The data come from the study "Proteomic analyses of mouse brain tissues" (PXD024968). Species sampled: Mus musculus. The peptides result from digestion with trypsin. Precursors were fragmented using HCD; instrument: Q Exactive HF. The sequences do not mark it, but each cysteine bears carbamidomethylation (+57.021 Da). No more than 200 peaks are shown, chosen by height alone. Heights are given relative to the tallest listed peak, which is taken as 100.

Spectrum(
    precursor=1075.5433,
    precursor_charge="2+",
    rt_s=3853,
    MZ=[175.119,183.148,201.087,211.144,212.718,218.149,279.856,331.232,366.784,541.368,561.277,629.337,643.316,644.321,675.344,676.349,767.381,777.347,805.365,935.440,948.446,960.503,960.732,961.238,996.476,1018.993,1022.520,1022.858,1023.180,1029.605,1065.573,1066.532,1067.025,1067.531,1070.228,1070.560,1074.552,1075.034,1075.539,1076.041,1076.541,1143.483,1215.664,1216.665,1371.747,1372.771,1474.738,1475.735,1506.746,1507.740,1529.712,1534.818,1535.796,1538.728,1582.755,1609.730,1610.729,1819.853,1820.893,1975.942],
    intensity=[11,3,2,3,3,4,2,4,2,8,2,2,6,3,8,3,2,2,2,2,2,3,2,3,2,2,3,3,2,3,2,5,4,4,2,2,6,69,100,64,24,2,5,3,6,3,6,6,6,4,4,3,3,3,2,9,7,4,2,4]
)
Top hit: VAAENMYGVGEPVQAAPIIAK + a sodium ion in place of a proton (+21.982 Da) (site open)
Confidence in the match: toss-up, 40%
Not ruled out: anything else (toss-up, 60%)
Precursor neutral mass: 2149.072 Da
Fragment ions:
218.15 y2
331.23 y3
541.37 y5
935.44 b9
1066.53 parent-H2O++
1067.03 parent-H2O++ iso1
1067.53 parent-H2O++ iso2
1075.54 parent++
1076.04 parent++ iso1
1076.54 parent++ iso2
1143.48 b11
1215.66 y12
1216.67 y12 iso1
1371.75 y14
1534.82 y15
1609.73 b16
1610.73 b16 iso1
1819.85 b18